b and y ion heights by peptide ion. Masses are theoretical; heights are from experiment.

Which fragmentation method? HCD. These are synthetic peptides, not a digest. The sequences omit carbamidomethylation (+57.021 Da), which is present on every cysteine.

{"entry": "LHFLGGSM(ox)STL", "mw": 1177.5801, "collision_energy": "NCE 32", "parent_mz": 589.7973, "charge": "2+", "data": {"132.10": [260, "y1"], "233.15": [530, "y2"], "251.15": [1000, "b2"], "320.18": [70, "y3"], "356.69": [40, "b7++"], "398.22": [820, "b3"], "430.21": [120, "b8++"], "467.22": [40, "y4"], "473.73": [40, "b9++"], "511.30": [300, "b4"], "568.32": [160, "b5"], "625.35": [290, "b6"], "668.29": [20, "y7"], "712.38": [480, "b7"], "859.41": [500, "b8"], "928.44": [420, "y9"], "946.45": [240, "b9"], "1047.49": [60, "b10"]}}

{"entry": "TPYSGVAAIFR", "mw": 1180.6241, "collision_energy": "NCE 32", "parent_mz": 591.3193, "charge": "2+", "data": {"175.12": [70, "y1"], "199.11": [260, "b2"], "362.17": [120, "b3"], "435.27": [40, "y3"], "449.20": [90, "b4"], "506.22": [60, "b5"], "506.31": [120, "y4"], "540.80": [350, "y10++"], "577.35": [420, "y5"], "676.41": [150, "y6"], "733.44": [510, "y7"], "820.47": [1000, "y8"], "983.53": [730, "y9"]}}

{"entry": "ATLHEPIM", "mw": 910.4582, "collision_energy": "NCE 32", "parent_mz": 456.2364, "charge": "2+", "data": {"150.06": [1000, "y1"], "173.09": [210, "b2"], "263.14": [50, "y2"], "276.64": [40, "b5++"], "325.17": [80, "b6++"], "360.20": [30, "y3"], "423.24": [310, "b4"], "489.24": [20, "y4"], "552.28": [780, "b5"], "626.30": [10, "y5"], "649.33": [650, "b6"], "739.38": [30, "y6"], "762.41": [170, "b7"]}}

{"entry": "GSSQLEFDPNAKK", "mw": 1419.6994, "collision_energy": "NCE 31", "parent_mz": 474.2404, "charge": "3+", "data": {"145.06": [200, "b2"], "147.11": [320, "y1"], "275.21": [90, "y2"], "279.17": [770, "y5++"], "336.69": [60, "y6++"], "346.24": [90, "y3"], "360.15": [70, "b4"], "410.22": [100, "y7++"], "460.29": [190, "y4"], "473.24": [30, "b5"], "531.28": [310, "y9++"], "557.34": [1000, "y5"], "595.31": [40, "y10++"], "638.83": [140, "y11++"], "672.37": [270, "y6"], "682.35": [20, "y12++"], "819.44": [340, "y7"], "948.48": [180, "y8"], "1061.56": [140, "y9"]}}

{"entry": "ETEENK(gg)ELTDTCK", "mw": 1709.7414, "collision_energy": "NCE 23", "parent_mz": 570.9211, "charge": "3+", "data": {"147.11": [50, "y1"], "231.10": [60, "b2"], "312.64": [160, "y5++"], "369.18": [130, "y6++"], "408.19": [90, "y3"], "423.19": [60, "b6++"], "487.71": [50, "b7++"], "523.22": [300, "y4"], "544.25": [40, "b8++"], "554.77": [100, "y8++"], "594.77": [50, "b9++"], "611.79": [130, "y9++"], "624.27": [1000, "y5"], "676.31": [60, "y10++"], "737.35": [430, "y6"], "740.83": [140, "y11++"], "791.36": [80, "y12++"], "866.39": [130, "y7"]}}

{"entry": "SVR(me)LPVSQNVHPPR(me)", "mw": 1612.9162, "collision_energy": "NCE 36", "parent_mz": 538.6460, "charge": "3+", "data": {"187.11": [50, "b2"], "189.13": [450, "y1"], "192.12": [20, "y3++"], "260.65": [150, "y4++"], "284.18": [150, "b5++"], "286.19": [140, "y2"], "310.19": [20, "y5++"], "333.72": [60, "b6++"], "357.22": [20, "b3"], "367.21": [20, "y6++"], "383.24": [1000, "y3"], "441.26": [20, "b8++"], "470.31": [120, "b4"], "498.29": [70, "b9++"], "520.30": [430, "y4"], "547.82": [20, "b10++"], "572.81": [60, "y10++"], "616.35": [20, "b11++"], "619.37": [100, "y5"], "629.36": [50, "y11++"], "666.43": [290, "b6"], "733.41": [140, "y6"], "753.46": [160, "b7"], "881.52": [170, "b8"], "948.50": [20, "y8"], "995.56": [260, "b9"], "1094.63": [180, "b10"]}}